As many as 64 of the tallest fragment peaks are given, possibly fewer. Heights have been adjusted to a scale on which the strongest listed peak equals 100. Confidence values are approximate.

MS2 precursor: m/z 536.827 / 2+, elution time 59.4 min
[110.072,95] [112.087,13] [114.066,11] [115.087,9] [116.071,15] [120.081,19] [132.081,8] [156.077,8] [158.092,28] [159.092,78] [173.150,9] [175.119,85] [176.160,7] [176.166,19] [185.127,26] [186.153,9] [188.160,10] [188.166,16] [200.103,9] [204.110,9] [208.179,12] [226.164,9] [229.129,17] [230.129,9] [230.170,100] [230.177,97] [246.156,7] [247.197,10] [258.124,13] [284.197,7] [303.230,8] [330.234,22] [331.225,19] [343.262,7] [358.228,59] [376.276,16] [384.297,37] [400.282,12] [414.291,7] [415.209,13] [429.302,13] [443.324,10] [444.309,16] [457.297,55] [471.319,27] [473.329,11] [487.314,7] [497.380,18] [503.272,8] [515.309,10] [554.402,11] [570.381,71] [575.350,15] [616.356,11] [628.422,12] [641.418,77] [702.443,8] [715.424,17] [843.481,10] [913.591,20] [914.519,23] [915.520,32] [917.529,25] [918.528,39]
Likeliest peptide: (+229.16)-QVLAWAR [99%]
Modified residues: a TMT 6/10/11-plex tag on the N-terminus
Formula: C47[13C]4H82N13[15N]O11
Cleavages seen: 6 of 6
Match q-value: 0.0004
From protein: Envoplakin (EVPL, Q92817)
Observed mass: 1071.639 Da
Annotation:
[110.072,95](none) [112.087,13](R-17 immonium) [114.066,11](none) [115.087,9](none) [116.071,15](none) [120.081,19](none) [132.081,8](none) [156.077,8](none) [158.092,28](y1-17) [159.092,78](W immonium) [173.150,9](none) [175.119,85](y1) [176.160,7](none) [176.166,19](none) [185.127,26](none) [186.153,9](none) [188.160,10](none) [188.166,16](none) [200.103,9](none) [204.110,9](none) [208.179,12](none) [226.164,9](none) [229.129,17](y2-17) [230.129,9](none) [230.170,100](tag ion) [230.177,97](none) [246.156,7](y2) [247.197,10](none) [258.124,13](none) [284.197,7](internal VLA) [303.230,8](none) [330.234,22](a1) [331.225,19](none) [343.262,7](none) [358.228,59](b1) [376.276,16](none) [384.297,37](none) [400.282,12](none) [414.291,7](none) [415.209,13](y3-17) [429.302,13](a2) [443.324,10](none) [444.309,16](none) [457.297,55](b2) [471.319,27](none) [473.329,11](none) [487.314,7](none) [497.380,18](none) [503.272,8](y4) [515.309,10](none) [554.402,11](none) [570.381,71](b3) [575.350,15](none) [616.356,11](y5) [628.422,12](none) [641.418,77](b4) [702.443,8](none) [715.424,17](y6) [843.481,10](none) [913.591,20](none) [914.519,23](none) [915.520,32](none) [917.529,25](none) [918.528,39](none)

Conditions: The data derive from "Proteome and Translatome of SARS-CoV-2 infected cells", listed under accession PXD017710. organism=Homo sapiens. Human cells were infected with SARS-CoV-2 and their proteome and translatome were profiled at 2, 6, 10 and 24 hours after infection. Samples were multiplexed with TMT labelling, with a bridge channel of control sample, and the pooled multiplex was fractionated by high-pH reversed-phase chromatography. The proteins underwent trypsin digestion. Spectra from Q Exactive HF, fragmentation method HCD.